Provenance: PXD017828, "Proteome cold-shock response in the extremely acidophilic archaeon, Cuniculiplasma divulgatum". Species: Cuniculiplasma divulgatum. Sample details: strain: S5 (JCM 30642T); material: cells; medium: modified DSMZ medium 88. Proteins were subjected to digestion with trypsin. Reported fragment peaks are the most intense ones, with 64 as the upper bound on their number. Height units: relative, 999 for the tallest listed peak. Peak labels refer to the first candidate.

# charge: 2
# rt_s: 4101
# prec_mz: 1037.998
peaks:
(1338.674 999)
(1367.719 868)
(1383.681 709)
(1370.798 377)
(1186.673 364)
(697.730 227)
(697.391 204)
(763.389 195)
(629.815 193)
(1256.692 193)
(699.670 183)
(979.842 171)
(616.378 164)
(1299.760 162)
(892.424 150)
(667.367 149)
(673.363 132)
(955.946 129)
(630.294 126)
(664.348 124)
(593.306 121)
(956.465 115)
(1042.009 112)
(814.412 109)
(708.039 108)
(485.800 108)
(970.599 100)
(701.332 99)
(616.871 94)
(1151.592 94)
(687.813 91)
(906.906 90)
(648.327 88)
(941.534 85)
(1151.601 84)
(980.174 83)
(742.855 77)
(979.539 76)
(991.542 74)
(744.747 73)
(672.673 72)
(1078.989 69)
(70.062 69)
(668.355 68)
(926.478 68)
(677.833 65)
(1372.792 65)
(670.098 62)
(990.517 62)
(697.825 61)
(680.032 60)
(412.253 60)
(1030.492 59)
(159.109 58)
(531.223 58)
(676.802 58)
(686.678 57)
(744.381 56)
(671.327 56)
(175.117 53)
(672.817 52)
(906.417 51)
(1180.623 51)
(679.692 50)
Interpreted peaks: 175.12 [y1 +R], 593.31 [y5], 926.48 [y8 +YAV], 1151.59 [y10 +PQ], 906.42 [b8-H2O]
Sequences that fit: {"SVVTFTC(+57.02)EPQYAVEAAFR": "60%", "another sequence or form": "40%"}